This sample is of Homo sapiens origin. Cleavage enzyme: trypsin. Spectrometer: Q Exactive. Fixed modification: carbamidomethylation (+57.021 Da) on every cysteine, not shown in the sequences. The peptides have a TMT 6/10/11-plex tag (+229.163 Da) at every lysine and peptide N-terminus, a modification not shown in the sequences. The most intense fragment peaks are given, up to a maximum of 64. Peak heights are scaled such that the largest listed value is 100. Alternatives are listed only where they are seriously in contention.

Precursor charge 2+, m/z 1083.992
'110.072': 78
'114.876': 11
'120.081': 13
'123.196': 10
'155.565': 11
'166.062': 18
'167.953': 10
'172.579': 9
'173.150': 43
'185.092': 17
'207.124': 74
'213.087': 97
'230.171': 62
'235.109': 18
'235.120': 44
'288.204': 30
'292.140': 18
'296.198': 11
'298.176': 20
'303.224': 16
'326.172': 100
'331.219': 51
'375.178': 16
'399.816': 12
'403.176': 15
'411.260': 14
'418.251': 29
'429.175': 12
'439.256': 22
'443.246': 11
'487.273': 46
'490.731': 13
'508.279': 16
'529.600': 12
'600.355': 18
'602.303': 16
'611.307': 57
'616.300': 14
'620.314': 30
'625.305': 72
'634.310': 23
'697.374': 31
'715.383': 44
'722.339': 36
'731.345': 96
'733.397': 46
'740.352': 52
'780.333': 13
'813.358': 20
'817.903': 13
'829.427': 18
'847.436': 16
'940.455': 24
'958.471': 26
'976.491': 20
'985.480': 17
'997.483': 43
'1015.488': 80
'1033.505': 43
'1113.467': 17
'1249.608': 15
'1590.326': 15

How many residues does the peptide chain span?
17 residues long.

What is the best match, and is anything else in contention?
{"TSS(ph)LDNEGPHPDLLSFE": 0.95}

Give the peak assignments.
331.219  b1
418.251  b2
813.358  b5
1113.467  b8
780.333  b12 2+
487.273  b3-H3PO4
600.355  b4-H3PO4
715.383  b5-H3PO4
829.427  b6-H3PO4
958.471  b7-H3PO4
1015.488  b8-H3PO4
1249.608  b10-H3PO4
625.305  b10-H3PO4 2+
731.345  b12-H3PO4 2+
303.224  a1
292.140  internal GPH
326.172  internal PDL
439.256  internal PDLL
110.072  immonium H
120.081  immonium F
230.171  whole tag

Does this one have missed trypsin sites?
None were missed.

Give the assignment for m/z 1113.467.
m/z 1113.467 is labelled b8, which refers to the first 8 residues (TSSLDNEG), charge 1+.

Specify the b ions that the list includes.
b1, b2, b5, b8 and b12.